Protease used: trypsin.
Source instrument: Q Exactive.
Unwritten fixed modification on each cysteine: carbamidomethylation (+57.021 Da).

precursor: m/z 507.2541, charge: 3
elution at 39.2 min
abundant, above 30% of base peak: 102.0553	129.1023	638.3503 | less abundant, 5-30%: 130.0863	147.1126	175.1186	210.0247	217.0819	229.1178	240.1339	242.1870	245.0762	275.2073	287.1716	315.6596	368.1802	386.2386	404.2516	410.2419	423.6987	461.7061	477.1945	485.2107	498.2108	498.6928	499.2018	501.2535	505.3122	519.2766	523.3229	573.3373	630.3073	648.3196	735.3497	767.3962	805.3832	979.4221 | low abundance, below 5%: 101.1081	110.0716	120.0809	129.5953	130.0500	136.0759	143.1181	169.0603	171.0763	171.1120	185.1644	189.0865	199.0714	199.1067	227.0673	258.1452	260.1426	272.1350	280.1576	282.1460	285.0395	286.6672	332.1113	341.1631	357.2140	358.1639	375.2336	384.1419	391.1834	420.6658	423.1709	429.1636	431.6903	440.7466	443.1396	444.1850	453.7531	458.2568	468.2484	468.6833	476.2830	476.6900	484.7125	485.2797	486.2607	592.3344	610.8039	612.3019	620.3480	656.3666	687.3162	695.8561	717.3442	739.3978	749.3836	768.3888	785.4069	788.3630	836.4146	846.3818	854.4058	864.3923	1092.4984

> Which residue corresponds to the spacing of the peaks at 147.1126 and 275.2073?
Taking the difference yields 128.0947, in agreement with lysine (K), residue mass 128.0950.

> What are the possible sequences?
EGLKLDESEDEKK
Estimated probability: 0.99

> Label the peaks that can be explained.
147.11 -> y1 | 275.21 -> y2 | 404.25 -> y3 | 519.28 -> y4 | 260.14 -> y4(2+) | 648.32 -> y5 | 735.35 -> y6 | 368.18 -> y6(2+) | 864.39 -> y7 | 979.42 -> y8 | 1092.50 -> y9 | 610.80 -> y10(2+) | 695.86 -> y12(2+) | 656.37 -> b6 | 785.41 -> b7 | 687.32 -> b12(2+) | 129.10 -> y1-18 | 130.09 -> y1-17 | 129.60 -> y2-17(2+) | 386.24 -> y3-18 | 630.31 -> y5-18 | 315.66 -> y5-18(2+) | 717.34 -> y6-18 | 846.38 -> y7-18 | 423.70 -> y7-18(2+) | 169.06 -> b2-18 | 282.15 -> b3-18 | 410.24 -> b4-18 | 523.32 -> b5-18 | 638.35 -> b6-18 | 767.40 -> b7-18 | 102.06 -> a1 | 501.25 -> precursor-18(3+) | 143.12 -> int GL-28 | 171.11 -> int GL | 189.09 -> int ES-28 | 199.07 -> int ES-18 | 217.08 -> int ES | 227.07 -> int DE-18 | 229.12 -> int LD | 240.13 -> int EK-18 | 242.19 -> int LK | 245.08 -> int DE | 258.15 -> int EK | 332.11 -> int DES | 357.21 -> int KLD | 101.11 -> Imm-K

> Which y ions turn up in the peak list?
y1, y2, y3, y4, y5, y6, y7, y8, y9, y10 and y12.